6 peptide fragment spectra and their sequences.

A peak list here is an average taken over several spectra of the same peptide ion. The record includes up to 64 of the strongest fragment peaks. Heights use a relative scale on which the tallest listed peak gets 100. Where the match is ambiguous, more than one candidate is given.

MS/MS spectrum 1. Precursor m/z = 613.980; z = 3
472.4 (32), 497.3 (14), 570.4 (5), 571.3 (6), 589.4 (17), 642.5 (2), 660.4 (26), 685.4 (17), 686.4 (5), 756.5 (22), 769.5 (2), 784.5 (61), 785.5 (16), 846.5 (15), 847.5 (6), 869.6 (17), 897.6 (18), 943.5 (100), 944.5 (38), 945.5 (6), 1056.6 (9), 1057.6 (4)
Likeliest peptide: RASASDPVIPWYHANR - 0.90
Elemental formula: C82H122N26O23
Assignments: 472.4 [y7++]; 497.3 [y4+]; 570.4 [b6-H2O+]; 571.3 [b6-NH3+]; 642.5 [y5-H2O+]; 660.4 [y5+]; 685.4 [b7+]; 686.4 [b7+ M+1]; 756.5 [a8+]; 784.5 [b8+]; 785.5 [b8+ M+1]; 846.5 [y6+]; 847.5 [y6+ M+1]; 869.6 [a9+]; 897.6 [b9+]; 943.5 [y7+]; 944.5 [y7+ M+1]; 1056.6 [y8+]; 1057.6 [y8+ M+1]

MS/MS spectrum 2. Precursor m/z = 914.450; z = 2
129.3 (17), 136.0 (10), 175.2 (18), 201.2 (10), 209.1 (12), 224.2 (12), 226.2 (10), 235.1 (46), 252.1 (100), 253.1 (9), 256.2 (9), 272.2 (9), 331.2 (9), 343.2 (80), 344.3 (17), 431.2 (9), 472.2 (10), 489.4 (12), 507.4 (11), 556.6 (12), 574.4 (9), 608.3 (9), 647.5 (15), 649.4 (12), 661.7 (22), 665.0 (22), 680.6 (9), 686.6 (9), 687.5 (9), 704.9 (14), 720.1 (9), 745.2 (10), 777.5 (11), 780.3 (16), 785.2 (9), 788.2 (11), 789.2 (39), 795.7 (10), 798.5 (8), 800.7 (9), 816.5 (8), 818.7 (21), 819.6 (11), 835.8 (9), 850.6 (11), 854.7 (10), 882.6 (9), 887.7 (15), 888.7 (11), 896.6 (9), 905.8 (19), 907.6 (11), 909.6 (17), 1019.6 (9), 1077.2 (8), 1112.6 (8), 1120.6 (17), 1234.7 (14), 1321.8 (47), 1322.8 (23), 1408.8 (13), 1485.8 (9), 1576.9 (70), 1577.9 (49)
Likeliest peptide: NHPASPLAMGSGHIDPAR - 0.99
Elemental formula: C77H122N26O24S
Assignments: 175.2 [y1+]; 224.2 [a2+]; 235.1 [b2-NH3+]; 252.1 [b2+]; 331.2 [b3-H2O+]; 343.2 [y3+]; 489.4 [b5-H2O+]; 507.4 [b5+]; 556.6 [y11++]; 661.7 [y13++]; 704.9 [y14++]; 789.2 [y16++]; 905.8 [prec-H2O++]; 909.6 [y9+]; 1120.6 [b12+]; 1321.8 [y13+]; 1322.8 [y13+ M+1]; 1408.8 [y14+]; 1485.8 [b15+]; 1576.9 [y16+]; 1577.9 [y16+ M+1]

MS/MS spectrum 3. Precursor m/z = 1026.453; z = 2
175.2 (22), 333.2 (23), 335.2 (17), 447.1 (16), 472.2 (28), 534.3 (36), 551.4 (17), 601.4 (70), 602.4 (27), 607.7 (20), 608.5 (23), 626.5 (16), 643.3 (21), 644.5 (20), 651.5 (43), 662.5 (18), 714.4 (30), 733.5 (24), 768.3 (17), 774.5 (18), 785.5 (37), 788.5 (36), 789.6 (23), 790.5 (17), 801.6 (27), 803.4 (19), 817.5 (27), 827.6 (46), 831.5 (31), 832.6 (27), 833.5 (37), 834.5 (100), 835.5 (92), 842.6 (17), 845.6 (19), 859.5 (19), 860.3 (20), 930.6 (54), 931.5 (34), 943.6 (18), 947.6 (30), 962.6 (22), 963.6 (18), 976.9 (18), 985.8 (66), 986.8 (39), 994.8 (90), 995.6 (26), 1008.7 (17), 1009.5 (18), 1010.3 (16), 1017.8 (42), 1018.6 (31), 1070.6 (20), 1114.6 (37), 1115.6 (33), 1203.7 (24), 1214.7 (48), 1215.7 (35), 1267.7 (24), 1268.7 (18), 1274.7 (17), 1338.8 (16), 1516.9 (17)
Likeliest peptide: NGYHGNAAGTM(ox)GATAQSNWK - 0.99
Elemental formula: C85H126N28O30S
Assignments: 333.2 [y2+]; 335.2 [b3+]; 472.2 [b4+]; 534.3 [y4+]; 643.3 [b6+]; 662.5 [y5+]; 714.4 [b7+]; 733.5 [y6+]; 768.3 [b8-NH3+]; 785.5 [b8+]; 803.4 [b17++]; 817.5 [y7-NH3+]; 834.5 [y7+]; 842.6 [b9+]; 859.5 [y17++]; 962.6 [y9+]; 1017.8 [prec-H2O++]; 1267.7 [y12+]; 1268.7 [y12+ M+1]; 1338.8 [y13+]

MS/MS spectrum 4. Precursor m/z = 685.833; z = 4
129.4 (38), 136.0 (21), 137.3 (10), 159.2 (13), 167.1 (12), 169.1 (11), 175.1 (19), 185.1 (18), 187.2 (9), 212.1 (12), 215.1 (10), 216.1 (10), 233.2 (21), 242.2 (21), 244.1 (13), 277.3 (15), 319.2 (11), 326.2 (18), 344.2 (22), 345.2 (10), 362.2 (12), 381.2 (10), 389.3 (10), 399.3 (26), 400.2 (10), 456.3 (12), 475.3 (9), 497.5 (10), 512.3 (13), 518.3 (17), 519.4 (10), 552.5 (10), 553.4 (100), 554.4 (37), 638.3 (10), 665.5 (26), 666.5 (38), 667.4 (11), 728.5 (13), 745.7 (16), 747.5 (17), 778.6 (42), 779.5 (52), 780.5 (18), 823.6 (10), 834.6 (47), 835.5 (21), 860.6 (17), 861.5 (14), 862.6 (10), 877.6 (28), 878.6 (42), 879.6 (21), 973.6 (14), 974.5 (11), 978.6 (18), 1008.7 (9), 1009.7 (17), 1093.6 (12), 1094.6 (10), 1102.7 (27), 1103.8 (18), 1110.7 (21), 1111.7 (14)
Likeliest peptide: NEYGVWEIFLPNNADGSPAIPHGSR - 0.99
Elemental formula: C123H178N34O38
Assignments: 136.0 [Imm-Y]; 159.2 [Imm-W]; 175.1 [y1+]; 244.1 [b2+]; 277.3 [y5++]; 319.2 [y3+]; 389.3 [b3-H2O+ or y12+++]; 456.3 [y4+]; 553.4 [y5+]; 554.4 [y5+ M+1]; 666.5 [y6+]; 667.4 [y6+ M+1]; 745.7 [y15++]; 834.6 [y8+]; 835.5 [y8+ M+1]; 878.6 [b7+]; 879.6 [b7+ M+1]; 978.6 [y10+]; 1093.6 [y11+]

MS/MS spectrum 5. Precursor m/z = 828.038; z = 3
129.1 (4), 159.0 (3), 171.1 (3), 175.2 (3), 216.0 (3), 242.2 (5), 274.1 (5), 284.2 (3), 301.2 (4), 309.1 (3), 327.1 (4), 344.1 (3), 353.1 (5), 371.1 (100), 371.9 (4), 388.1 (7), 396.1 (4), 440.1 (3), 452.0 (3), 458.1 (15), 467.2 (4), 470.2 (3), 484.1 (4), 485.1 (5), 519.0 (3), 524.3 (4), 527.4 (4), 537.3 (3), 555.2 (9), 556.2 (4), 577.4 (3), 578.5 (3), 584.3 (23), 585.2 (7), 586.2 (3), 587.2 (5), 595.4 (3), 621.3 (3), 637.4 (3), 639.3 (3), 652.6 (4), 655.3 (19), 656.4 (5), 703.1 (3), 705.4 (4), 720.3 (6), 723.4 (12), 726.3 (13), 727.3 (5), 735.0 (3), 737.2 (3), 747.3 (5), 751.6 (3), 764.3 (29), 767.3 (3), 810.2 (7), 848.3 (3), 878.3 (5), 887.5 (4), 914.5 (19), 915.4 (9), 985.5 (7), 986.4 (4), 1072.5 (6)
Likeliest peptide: QSQSAAM(ox)Q(deam)N(deam)GTSGGSSASTAAPVSGPK - 0.90
Elemental formula: C97H160N30O44S
Assignments: 129.1 [y1-H2O+]; 216.0 [b2+]; 301.2 [y3+]; 327.1 [b3-NH3+]; 344.1 [b3+]; 371.1 [y4-NH3+]; 458.1 [y10++]; 470.2 [y5-NH3+]; 484.1 [b5-H2O+]; 555.2 [b6-H2O+]; 584.3 [y6+]; 585.2 [y6+ M+1]; 655.3 [y7+]; 656.4 [y7+ M+1]; 720.3 [b7+]; 726.3 [y8+]; 727.3 [y8+ M+1]; 914.5 [y10+]; 915.4 [y10+ M+1]; 985.5 [y11+]; 986.4 [y11+ M+1]; 1072.5 [y12+]

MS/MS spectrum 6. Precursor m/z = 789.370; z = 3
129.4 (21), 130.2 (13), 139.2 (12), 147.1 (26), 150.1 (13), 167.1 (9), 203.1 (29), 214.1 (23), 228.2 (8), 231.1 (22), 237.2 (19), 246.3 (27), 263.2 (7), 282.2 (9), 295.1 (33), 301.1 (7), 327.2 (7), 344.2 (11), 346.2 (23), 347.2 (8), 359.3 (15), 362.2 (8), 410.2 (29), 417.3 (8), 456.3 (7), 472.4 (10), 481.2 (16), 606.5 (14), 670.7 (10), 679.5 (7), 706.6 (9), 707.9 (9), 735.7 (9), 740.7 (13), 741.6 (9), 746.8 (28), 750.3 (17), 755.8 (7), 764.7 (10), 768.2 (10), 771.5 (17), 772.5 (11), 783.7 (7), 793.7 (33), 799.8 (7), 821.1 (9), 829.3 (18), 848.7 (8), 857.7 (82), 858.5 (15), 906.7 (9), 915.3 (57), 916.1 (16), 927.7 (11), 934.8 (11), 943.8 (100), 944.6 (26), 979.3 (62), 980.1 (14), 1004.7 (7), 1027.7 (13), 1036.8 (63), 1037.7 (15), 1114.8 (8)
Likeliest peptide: M(ox)M(ox)DAGN(deam)GASSAEQRPQTELLVK - 0.95; else M(ox)M(ox)DAGNGASSAEQ(deam)RPQTELLVK - 0.05
Elemental formula: C95H160N28O38S2
Assignments for the leading candidate: 147.1 [y1+]; 228.2 [y2-H2O+]; 246.3 [y2+]; 295.1 [b2+]; 301.1 [y5++]; 327.2 [b6++]; 359.3 [y3+]; 410.2 [b3+]; 472.4 [y4+]; 481.2 [b4+]; 606.5 [y10++]; 706.6 [y12++]; 750.3 [y13++]; 783.7 [prec-H2O+++]; 793.7 [y14++]; 829.3 [y15++]; 848.7 [y16-H2O++]; 857.7 [y16++]; 915.3 [y17++]; 927.7 [y8+]; 943.8 [y18++]; 979.3 [y19++]; 1004.7 [b19++]; 1036.8 [y20++]

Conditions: Origin (species): Zea mays. Fragment ions were generated by HCD. Fragments were measured at unit resolution, so match them within 0.5 m/z.